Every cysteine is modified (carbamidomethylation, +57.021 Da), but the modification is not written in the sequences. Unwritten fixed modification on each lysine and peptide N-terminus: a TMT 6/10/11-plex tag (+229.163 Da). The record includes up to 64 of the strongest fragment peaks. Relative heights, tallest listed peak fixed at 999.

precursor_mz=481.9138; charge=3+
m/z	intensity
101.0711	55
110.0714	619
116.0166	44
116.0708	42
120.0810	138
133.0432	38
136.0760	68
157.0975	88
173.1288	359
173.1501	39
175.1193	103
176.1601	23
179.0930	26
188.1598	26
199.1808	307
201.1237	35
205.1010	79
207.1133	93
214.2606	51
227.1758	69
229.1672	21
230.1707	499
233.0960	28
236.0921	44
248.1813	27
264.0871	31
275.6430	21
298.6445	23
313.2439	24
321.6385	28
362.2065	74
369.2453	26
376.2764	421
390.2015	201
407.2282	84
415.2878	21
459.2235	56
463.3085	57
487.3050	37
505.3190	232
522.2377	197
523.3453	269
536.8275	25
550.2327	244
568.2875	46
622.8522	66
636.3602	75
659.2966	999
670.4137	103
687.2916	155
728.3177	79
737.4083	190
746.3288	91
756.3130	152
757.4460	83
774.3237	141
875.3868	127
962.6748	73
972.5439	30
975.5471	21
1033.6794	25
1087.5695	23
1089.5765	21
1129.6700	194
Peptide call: CCHSFFK 99%
Modifications: only the fixed ones | Chemical formula: C59[13C]8H100N14[15N]2O15S2 | Monoisotopic mass: 1442.7205 Da | Precursor error: -0.6 ppm | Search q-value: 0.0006 | Source protein: Pre-mRNA-splicing factor SLU7 (SLU7, O95391) | Protein positions: 445-451 | Taxon: Homo sapiens | Order not shown by the fragments: none
Peak annotations: a3 659.2966; Imm-H 110.0714; intact tag 230.1707; y1 376.2764; y2 523.3453; b2 550.2327; b1 390.2015; a2 522.2377; b3 687.2916; b4-18 756.3130; b4 774.3237; Imm-F 120.0810; y3 670.4137; a4 746.3288; y4 757.4460; a1 362.2065; Imm-C(cam) 133.0432

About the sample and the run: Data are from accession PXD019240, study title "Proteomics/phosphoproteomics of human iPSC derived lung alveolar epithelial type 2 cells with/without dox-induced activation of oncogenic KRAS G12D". Species sampled: Homo sapiens. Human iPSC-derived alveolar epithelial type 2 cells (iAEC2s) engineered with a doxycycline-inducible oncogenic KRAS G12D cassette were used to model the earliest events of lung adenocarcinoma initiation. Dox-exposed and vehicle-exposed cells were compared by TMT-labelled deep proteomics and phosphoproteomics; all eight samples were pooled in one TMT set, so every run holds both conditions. Recorded for this sample: strain: iPSC line with NKX2-1 GFP and SFTPC tdTomato reporters; material: iPSC-derived alveolar epithelial type 2 cells; genotype: doxycycline-inducible KRAS G12D in AAVS1; extract: whole proteome; tmt mix: doxycycline vs vehicle. The proteins underwent trypsin digestion. Spectrometer: Q Exactive HF-X. Multiply charged fragments may be listed at their singly charged m/z, since the data were charge-deconvoluted.